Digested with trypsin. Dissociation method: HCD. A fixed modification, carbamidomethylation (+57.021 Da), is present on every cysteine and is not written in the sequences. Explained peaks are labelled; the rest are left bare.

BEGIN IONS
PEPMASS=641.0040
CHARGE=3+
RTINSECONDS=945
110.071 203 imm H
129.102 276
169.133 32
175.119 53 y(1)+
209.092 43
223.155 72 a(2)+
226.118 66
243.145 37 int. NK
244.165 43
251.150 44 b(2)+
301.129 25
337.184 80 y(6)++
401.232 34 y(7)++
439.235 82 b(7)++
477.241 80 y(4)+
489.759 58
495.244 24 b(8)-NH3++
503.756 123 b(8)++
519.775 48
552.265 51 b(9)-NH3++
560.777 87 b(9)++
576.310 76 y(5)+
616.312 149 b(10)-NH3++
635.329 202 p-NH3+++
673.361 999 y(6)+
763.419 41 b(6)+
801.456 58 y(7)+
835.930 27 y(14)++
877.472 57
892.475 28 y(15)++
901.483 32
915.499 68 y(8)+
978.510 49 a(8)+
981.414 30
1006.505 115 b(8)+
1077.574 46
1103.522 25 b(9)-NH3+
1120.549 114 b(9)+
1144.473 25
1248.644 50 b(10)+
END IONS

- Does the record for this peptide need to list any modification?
  No, there is none to report.

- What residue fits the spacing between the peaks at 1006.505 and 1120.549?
  The gap is 114.044, which matches asparagine (N), residue mass 114.043.

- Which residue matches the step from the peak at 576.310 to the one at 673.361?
  Delta = 97.051; match: proline (P) (residue mass 97.053).

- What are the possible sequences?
  HIRLENNENKPVTNSR, very high

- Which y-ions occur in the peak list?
  y1, y4, y5, y6, y7, y8, y14 and y15.

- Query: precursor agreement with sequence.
  The theoretical m/z is 641.0048, which gives an error of -1.2 ppm.

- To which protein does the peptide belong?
  YTH domain-containing family protein 2 (YTHDF2, Q9Y5A9), residues 512 to 527.